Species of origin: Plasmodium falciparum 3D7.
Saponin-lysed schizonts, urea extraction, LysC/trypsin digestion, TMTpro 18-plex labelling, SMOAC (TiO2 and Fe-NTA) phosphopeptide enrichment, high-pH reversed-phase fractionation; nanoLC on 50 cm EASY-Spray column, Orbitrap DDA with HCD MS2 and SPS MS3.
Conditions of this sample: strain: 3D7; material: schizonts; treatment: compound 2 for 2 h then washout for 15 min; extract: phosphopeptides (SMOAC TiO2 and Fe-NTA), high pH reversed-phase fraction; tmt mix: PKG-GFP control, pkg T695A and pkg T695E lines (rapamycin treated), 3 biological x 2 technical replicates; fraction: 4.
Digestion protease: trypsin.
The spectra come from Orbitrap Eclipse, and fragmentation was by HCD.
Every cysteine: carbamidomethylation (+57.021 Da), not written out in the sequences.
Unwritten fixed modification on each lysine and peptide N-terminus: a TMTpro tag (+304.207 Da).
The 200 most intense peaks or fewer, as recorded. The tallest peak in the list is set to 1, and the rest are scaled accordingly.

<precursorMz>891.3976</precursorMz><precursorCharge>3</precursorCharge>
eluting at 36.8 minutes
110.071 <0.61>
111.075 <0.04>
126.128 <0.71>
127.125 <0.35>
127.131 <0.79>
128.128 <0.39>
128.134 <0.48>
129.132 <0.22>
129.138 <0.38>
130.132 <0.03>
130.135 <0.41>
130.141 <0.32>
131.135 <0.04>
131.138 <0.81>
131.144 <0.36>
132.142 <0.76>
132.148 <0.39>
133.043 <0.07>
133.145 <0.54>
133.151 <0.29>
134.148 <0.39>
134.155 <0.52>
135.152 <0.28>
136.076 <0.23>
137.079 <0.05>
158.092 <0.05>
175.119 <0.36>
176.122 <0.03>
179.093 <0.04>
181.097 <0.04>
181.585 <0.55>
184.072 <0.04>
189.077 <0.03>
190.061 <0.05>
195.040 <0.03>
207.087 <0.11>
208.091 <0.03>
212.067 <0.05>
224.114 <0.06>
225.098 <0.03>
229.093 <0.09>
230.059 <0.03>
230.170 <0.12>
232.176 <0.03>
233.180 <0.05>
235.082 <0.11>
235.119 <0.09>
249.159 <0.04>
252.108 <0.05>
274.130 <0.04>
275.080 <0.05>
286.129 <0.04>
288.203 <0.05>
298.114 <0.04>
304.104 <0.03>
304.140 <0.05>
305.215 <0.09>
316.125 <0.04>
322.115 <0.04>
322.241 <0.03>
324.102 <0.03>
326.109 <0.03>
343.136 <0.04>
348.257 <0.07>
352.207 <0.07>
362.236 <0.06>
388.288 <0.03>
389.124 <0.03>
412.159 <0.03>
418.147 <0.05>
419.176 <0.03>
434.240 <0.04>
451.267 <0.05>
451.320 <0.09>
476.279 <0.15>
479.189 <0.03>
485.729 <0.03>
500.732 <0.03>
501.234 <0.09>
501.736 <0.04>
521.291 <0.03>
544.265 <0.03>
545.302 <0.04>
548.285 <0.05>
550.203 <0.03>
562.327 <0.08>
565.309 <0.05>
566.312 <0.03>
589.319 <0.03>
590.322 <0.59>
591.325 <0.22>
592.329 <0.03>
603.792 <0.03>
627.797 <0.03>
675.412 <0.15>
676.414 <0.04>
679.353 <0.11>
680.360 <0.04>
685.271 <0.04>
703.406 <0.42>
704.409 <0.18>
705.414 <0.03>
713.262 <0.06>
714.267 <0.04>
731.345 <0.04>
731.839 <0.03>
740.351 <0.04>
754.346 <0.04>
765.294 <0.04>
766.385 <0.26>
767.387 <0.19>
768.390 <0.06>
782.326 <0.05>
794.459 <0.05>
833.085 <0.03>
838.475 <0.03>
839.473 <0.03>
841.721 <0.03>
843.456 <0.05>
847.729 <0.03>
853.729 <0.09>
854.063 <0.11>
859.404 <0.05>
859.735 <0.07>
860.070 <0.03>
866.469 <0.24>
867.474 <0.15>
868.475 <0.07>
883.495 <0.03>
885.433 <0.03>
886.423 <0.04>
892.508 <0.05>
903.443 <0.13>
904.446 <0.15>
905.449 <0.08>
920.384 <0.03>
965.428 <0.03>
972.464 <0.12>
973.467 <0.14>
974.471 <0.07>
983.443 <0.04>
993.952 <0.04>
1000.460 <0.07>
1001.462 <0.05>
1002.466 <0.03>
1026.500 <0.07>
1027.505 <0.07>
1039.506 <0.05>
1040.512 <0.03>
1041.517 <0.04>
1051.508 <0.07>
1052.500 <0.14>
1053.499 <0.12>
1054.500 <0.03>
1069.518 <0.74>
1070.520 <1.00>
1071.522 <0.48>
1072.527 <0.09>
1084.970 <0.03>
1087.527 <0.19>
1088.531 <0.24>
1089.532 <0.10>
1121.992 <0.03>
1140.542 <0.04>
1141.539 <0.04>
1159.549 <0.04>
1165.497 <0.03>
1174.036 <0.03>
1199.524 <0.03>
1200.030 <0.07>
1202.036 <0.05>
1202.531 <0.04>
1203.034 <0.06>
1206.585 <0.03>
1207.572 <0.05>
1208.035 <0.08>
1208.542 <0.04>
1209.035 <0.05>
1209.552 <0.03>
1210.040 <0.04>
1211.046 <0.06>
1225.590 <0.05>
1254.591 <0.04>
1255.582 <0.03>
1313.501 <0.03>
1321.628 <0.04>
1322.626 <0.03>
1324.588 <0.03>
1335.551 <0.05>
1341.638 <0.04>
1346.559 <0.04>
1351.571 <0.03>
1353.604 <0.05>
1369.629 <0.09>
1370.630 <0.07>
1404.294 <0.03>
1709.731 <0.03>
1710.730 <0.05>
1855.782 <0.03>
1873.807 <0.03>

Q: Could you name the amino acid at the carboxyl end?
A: Arginine (R).

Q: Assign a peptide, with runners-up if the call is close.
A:
1. GNNIYCNNNHPS(+79.97)HSNNYIR | very high

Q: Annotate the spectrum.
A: reporter = 131.138, reporter = 127.131, reporter = 132.142, y9-H3PO4 = 1069.518, reporter = 126.128, imm. H = 110.071, b3 = 590.322, reporter = 133.145, reporter = 134.155, reporter = 128.134, b4 = 703.406, reporter = 130.135, reporter = 128.128, reporter = 134.148, reporter = 132.148, reporter = 129.138, reporter = 131.144, y1 = 175.119, reporter = 127.125, reporter = 130.141, reporter = 133.151, reporter = 135.152, y6 = 766.385, b5 = 866.469, imm. Y = 136.076, b3 isotope = 591.325, reporter = 129.132, y6 isotope = 767.387, b4 isotope = 704.409, a4 = 675.412, b5 isotope = 867.474, b2 = 476.279, y7 isotope = 904.446, y8-H3PO4 isotope = 973.467, y7 = 903.443, y8-H3PO4 = 972.464, int(HS-H2O) = 207.087, y5 = 679.353, intact tag = 305.215, int(NN) = 229.093, int(HP) = 235.119, a3 = 562.327, y7 2nd isotope = 905.449, b6 isotope = 1027.505, b5 2nd isotope = 868.475, b6 = 1026.500, y8-H3PO4 2nd isotope = 974.471, imm. C(cam) = 133.043, int(NH-CO) = 224.114, y6 2nd isotope = 768.390, b1 = 362.236, y3 = 451.267, y4 = 565.309, int(NH) = 252.108, y2 = 288.203, y4-NH3 = 548.285, y1-NH3 = 158.092, imm. Y isotope = 137.079, int(CN) = 275.080, b7 isotope = 1141.539, y5 isotope = 680.360, b8 = 1254.591, int(SNN-H2O) = 298.114, a4 isotope = 676.414, imm. H isotope = 111.075, reporter = 131.135, y3-NH3 = 434.240, int(SNN) = 316.125, b7 = 1140.542, y7-NH3 = 886.423, int(NNN) = 343.136, a5 = 838.475, y4 isotope = 566.312, y7-H2O = 885.433, b4 2nd isotope = 705.414, int(HS-H2O) isotope = 208.091, reporter = 130.132, int(CNN) = 389.124, y10-H3PO4 = 1206.585, y1 isotope = 176.122, int(YC) = 324.102, y10-H3PO4++ = 603.792, int(SNNY) = 479.189, b3 2nd isotope = 592.329, int(HS) = 225.098, a5 isotope = 839.473

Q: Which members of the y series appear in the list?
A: y1, y2, y3, y4, y5, y6 and y7.

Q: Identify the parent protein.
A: Protein transport protein SEC16, putative (PF3D7_1119900, Q8IIG8), residues 1068 to 1086.

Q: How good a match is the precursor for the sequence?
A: The expected m/z is 891.3963, making the error +1.4 ppm.

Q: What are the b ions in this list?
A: b1, b2, b3, b4, b5, b6, b7 and b8.